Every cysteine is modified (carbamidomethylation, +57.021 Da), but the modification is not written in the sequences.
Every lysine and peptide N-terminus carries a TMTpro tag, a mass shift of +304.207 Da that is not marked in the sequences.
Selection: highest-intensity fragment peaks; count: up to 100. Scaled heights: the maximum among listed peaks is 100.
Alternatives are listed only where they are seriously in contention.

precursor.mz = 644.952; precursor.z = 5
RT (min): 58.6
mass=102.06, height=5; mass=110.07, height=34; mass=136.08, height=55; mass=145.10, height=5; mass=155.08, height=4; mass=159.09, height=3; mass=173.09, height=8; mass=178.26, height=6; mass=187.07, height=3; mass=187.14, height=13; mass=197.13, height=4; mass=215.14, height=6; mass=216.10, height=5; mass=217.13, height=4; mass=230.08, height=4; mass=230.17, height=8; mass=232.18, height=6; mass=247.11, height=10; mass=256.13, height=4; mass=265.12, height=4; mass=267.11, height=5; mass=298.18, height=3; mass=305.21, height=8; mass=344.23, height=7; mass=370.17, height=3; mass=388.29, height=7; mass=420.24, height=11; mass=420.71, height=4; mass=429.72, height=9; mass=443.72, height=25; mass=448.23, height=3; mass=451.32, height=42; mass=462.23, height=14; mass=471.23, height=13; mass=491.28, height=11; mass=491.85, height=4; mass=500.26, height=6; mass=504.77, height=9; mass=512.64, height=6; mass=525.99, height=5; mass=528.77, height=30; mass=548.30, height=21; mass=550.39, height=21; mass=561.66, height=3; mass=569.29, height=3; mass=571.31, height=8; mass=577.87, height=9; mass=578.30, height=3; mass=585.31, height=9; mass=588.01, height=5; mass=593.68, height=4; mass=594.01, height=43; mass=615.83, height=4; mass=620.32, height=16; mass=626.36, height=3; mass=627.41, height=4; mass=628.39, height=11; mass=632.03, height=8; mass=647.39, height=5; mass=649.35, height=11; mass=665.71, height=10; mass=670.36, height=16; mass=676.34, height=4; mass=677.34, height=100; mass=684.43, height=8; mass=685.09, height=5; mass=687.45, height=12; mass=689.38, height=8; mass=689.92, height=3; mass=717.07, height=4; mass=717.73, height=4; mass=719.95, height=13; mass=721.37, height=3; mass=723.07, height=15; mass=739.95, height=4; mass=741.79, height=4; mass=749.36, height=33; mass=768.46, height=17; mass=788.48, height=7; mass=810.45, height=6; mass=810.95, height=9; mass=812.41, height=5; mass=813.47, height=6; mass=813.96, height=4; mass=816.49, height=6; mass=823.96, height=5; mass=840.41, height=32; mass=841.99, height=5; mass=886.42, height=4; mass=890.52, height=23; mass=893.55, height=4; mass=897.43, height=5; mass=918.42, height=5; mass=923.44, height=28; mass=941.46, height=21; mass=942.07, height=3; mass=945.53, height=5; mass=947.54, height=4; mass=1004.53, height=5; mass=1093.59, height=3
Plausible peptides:
1. DAGEYTITATNPFGTKEEHVK (99%)
Formula: C125[13C]21H229N29[15N]6O45; Intensity explained: 60%; Organism: Mus musculus; Neutral mass: 3219.724 Da; Stretches of unproven order: T8-A9, T15-K16
Assignments:
mz,ion
102.06,imm(E)
110.07,imm(H)
136.08,imm(Y)
145.10,int(TA-CO)
155.08,int(TA-H2O)
173.09,int(TA)
187.07,int(GE)
187.14,int(TI-CO)
197.13,int(TI-H2O)
215.14,int(TI)
216.10,int(TN)
247.11,int(YT-H2O)
265.12,int(YT)
267.11,int(EH)
305.21,cleaved tag
344.23,y3^2
420.24,b1
451.32,y1
491.28,b2
512.64,y8^3
548.30,b3
550.39,y2
561.66,y9^3
594.01,y10^3
632.03,y11^3
649.35,a4
665.71,y12^3
677.34,b4
687.45,y3
723.07,y14^3
739.95,y7^2
768.46,y8^2
812.41,a5
816.49,y4
840.41,b5
841.99,y9^2
890.52,y10^2
923.44,b6-H2O
941.46,b6
945.53,y5
947.54,y11^2

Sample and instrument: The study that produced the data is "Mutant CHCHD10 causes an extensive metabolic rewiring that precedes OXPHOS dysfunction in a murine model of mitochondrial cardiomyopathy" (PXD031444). The origin of the sample is Mus musculus. The sample: material: heart. Protease: trypsin. Spectra from Orbitrap Fusion Lumos, fragmentation method HCD.